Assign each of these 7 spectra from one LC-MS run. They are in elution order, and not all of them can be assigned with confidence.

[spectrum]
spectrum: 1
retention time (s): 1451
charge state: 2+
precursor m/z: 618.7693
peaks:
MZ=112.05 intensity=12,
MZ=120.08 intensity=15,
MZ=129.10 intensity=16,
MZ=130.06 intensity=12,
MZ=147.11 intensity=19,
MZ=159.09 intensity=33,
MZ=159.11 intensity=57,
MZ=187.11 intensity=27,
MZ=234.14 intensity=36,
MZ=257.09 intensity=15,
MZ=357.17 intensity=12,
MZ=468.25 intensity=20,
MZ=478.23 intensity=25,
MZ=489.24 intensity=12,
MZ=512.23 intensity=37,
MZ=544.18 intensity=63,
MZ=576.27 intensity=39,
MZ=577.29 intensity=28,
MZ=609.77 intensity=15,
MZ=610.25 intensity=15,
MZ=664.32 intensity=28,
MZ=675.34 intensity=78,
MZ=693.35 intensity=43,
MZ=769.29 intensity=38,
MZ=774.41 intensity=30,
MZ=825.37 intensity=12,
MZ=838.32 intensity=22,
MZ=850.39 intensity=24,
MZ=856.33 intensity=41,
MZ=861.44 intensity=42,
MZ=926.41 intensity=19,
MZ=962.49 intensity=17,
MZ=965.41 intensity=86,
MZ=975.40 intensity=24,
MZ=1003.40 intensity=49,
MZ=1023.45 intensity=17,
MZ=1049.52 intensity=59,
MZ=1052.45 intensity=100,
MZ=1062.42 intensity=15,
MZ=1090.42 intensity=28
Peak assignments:
| m/z | ion |
|---|---|
| 147.11 | y1 |
| 234.14 | y2 |
| 468.25 | y4 |
| 693.35 | y6 |
| 544.18 | b4 |
| 769.29 | b6 |
| 856.33 | b7 |
| 1003.40 | b8 |
| 1090.42 | b9 |
| 129.10 | y1-H2O |
| 675.34 | y6-H2O |
| 838.32 | b7-H2O |
| 975.40 | a8 |
| 609.77 | precursor-H2O^2+ |
| 610.25 | precursor-NH3^2+ |
| 120.08 | imm F |
First choice: C(pyrocam)ERDPQSFSK [favoured, 70%]

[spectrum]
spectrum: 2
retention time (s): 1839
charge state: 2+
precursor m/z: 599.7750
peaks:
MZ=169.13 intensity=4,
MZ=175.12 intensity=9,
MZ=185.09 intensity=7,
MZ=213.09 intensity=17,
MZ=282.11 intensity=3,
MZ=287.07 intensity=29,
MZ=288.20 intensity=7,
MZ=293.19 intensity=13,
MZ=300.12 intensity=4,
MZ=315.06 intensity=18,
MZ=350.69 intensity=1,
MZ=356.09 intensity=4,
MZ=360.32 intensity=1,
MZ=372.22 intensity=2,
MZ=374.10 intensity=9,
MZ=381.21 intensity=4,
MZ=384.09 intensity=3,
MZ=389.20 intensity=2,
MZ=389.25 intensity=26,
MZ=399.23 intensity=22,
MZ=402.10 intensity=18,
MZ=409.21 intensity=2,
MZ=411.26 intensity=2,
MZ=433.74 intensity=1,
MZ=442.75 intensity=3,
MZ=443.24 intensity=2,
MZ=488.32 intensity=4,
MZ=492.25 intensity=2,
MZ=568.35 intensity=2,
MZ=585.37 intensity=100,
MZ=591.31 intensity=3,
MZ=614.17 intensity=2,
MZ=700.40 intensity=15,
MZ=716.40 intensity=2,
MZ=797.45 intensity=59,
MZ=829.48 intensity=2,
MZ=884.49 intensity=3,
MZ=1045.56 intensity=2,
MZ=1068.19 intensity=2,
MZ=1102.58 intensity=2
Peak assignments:
| m/z | ion |
|---|---|
| 175.12 | y1 |
| 288.20 | y2 |
| 389.25 | y3 |
| 488.32 | y4 |
| 585.37 | y5 |
| 293.19 | y5^2+ |
| 700.40 | y6 |
| 797.45 | y7 |
| 399.23 | y7^2+ |
| 884.49 | y8 |
| 442.75 | y8^2+ |
| 315.06 | b2 |
| 402.10 | b3 |
| 614.17 | b5 |
| 372.22 | y3-NH3 |
| 568.35 | y5-NH3 |
| 433.74 | y8-H2O^2+ |
| 384.09 | b3-H2O |
| 287.07 | a2 |
| 374.10 | a3 |
| 185.09 | internal-SP |
| 213.09 | internal-PD |
| 282.11 | internal-SPD-H2O |
| 300.12 | internal-SPD |
| 409.21 | internal-PDPV |
| 411.26 | internal-PVTI |
First choice: C(triox)YSPDPVTIR [probable, 85%]
Modified residues: trioxidation on C1 | Calculated monoisotopic mass: 1197.5336 Da

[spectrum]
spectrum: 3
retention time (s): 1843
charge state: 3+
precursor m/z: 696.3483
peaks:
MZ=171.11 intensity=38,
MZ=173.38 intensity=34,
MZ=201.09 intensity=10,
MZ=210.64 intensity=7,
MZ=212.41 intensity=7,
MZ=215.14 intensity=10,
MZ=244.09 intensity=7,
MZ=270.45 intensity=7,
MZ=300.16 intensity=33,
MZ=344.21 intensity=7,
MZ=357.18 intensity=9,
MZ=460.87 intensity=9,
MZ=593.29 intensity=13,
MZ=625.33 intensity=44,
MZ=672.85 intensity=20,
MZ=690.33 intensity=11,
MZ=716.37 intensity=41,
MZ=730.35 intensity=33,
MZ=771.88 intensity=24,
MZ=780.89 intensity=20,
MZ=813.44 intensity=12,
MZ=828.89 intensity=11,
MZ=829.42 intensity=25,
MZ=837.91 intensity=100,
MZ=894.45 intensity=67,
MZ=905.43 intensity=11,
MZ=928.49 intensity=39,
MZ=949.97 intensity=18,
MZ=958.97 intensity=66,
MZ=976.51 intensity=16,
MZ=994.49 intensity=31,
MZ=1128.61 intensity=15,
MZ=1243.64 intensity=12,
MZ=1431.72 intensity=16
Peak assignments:
| m/z | ion |
|---|---|
| 593.29 | y4 |
| 730.35 | y5 |
| 829.42 | y6 |
| 928.49 | y7 |
| 1128.61 | y9 |
| 1243.64 | y10 |
| 672.85 | y11^2+ |
| 1431.72 | y12 |
| 716.37 | y12^2+ |
| 837.91 | y14^2+ |
| 894.45 | y15^2+ |
| 958.97 | y16^2+ |
| 994.49 | y17^2+ |
| 171.11 | b2 |
| 300.16 | b3 |
| 771.88 | y13-NH3^2+ |
| 828.89 | y14-H2O^2+ |
| 949.97 | y16-H2O^2+ |
| 201.09 | internal-AE |
| 244.09 | internal-DQ |
| 357.18 | internal-LDQ |
First choice: VAELDQSTDTVVVHEW(diox)VK [probable, 85%]
Modified residues: dioxidation on W16 | Calculated monoisotopic mass: 2086.0219 Da

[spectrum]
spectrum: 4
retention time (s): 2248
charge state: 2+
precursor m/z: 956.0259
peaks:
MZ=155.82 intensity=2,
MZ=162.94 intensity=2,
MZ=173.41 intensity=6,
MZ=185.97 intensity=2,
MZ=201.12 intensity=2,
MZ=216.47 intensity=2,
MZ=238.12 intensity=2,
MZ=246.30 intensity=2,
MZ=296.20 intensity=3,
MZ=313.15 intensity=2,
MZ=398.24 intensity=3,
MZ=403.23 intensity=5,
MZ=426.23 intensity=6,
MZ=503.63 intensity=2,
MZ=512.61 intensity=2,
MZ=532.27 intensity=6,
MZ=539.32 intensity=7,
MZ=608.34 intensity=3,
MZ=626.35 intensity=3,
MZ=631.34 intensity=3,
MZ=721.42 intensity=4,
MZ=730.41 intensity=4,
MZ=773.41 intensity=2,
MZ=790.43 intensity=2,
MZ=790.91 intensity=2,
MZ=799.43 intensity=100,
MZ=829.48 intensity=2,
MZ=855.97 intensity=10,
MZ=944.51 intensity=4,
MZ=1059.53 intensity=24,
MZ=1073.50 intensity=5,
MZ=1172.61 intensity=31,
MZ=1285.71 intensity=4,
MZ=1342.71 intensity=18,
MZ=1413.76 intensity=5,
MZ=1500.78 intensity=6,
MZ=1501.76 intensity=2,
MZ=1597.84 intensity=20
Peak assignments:
| m/z | ion |
|---|---|
| 403.23 | y4 |
| 532.27 | y5 |
| 631.34 | y6 |
| 730.41 | y7 |
| 829.48 | y8 |
| 944.51 | y9 |
| 1059.53 | y10 |
| 1172.61 | y11 |
| 1285.71 | y12 |
| 1342.71 | y13 |
| 1413.76 | y14 |
| 1500.78 | y15 |
| 1597.84 | y16 |
| 799.43 | y16^2+ |
| 855.97 | y17^2+ |
| 201.12 | b2 |
| 626.35 | b7 |
| 790.91 | y16-NH3^2+ |
| 296.20 | b3-H2O |
| 608.34 | b7-H2O |
| 721.42 | b8-H2O |
| 313.15 | internal-PSAG |
| 426.23 | internal-PSAGI |
| 539.32 | internal-PSAGIL |
First choice: LSIPSAGILN(deam)DVVVEGAQK [secure, 99%]
Modified residues: deamidation on N10 | Calculated monoisotopic mass: 1910.0361 Da

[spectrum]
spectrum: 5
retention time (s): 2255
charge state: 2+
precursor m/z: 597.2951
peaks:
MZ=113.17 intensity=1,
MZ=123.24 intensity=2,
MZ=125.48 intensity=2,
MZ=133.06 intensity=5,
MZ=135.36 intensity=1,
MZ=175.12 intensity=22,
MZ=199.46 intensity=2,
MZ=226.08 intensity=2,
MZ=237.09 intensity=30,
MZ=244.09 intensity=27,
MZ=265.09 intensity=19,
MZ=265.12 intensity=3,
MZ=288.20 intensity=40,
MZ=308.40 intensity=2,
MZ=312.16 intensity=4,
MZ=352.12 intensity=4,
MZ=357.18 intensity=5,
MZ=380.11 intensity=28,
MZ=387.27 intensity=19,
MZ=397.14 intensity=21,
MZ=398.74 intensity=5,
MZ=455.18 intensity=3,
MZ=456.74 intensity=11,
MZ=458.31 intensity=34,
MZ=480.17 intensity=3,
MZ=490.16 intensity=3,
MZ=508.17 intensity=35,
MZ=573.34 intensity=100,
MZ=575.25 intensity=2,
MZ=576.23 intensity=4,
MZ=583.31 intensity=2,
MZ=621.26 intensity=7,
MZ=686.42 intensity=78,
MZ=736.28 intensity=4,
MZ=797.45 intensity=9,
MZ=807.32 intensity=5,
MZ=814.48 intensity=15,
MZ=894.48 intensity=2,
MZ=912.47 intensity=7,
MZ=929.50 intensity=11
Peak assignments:
| m/z | ion |
|---|---|
| 175.12 | y1 |
| 288.20 | y2 |
| 387.27 | y3 |
| 458.31 | y4 |
| 573.34 | y5 |
| 686.42 | y6 |
| 814.48 | y7 |
| 929.50 | y8 |
| 265.09 | b2 |
| 380.11 | b3 |
| 508.17 | b4 |
| 621.26 | b5 |
| 736.28 | b6 |
| 807.32 | b7 |
| 797.45 | y7-NH3 |
| 398.74 | y7-H2O^2+ |
| 912.47 | y8-NH3 |
| 456.74 | y8-NH3^2+ |
| 490.16 | b4-H2O |
| 237.09 | a2 |
| 352.12 | a3 |
| 244.09 | internal-DQ |
| 357.18 | internal-IDQ |
First choice: C(triox)IDQLDAVIR [probable, 85%]
Modified residues: trioxidation on C1 | Calculated monoisotopic mass: 1192.5758 Da

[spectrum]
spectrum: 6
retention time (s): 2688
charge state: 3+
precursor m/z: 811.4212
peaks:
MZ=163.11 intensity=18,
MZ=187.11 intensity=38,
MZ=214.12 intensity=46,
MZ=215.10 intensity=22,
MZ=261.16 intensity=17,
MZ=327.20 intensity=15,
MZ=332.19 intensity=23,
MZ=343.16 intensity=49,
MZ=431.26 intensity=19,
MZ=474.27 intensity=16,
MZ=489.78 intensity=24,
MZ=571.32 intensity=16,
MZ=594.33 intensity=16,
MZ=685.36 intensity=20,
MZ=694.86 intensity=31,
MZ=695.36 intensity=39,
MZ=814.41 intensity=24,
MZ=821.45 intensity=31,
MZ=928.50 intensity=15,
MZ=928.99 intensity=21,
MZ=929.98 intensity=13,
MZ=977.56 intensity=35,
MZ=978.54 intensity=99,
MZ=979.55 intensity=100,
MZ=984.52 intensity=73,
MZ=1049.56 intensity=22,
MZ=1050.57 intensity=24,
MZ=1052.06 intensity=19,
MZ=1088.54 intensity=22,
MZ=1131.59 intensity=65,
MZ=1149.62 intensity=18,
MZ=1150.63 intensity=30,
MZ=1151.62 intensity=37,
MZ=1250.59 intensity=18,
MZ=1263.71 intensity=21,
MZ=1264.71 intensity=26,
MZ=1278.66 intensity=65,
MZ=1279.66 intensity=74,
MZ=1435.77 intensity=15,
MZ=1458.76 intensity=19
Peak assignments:
| m/z | ion |
|---|---|
| 474.27 | y4 |
| 571.32 | y5 |
| 685.36 | y6 |
| 814.41 | y7 |
| 1250.59 | y10 |
| 1088.54 | y18^2+ |
| 1458.76 | y12-H2O |
| 1050.57 | b10-H2O |
First choice: AAINYLTAHLIYC(cam)IENPEVAR via the M+1 peak [probable, 85%]
Modified residues: carbamidomethylation on C13 | Calculated monoisotopic mass: 2430.2366 Da

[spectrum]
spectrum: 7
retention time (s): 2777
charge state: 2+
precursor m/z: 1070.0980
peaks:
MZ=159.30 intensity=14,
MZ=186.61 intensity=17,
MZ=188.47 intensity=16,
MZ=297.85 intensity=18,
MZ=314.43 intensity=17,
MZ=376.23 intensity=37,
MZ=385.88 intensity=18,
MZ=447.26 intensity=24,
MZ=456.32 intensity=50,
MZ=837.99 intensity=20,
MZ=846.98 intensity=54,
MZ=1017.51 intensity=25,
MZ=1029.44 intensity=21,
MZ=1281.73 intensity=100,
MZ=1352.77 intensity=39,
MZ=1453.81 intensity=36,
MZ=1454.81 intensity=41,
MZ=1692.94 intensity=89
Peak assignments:
| m/z | ion |
|---|---|
| 456.32 | y4 |
| 1281.73 | y11 |
| 1352.77 | y12 |
| 1453.81 | y13 |
| 1692.94 | y16 |
| 846.98 | y16^2+ |
| 376.23 | b3 |
| 447.26 | b4 |
| 1454.81 | y13 isotope |
First choice: VLYAPAATAPFTYAFVPVIK [probable, 90%]
Modified residues: none | Calculated monoisotopic mass: 2138.1816 Da | Cleavage: one end was not made by the enzyme

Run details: The sample originates from Ferrimicrobium acidiphilum DSM 19497. The sample: strain: DSM 19497; material: cells. Protease used: trypsin. The instrument in this experiment was Orbitrap Fusion; ions were fragmented by HCD.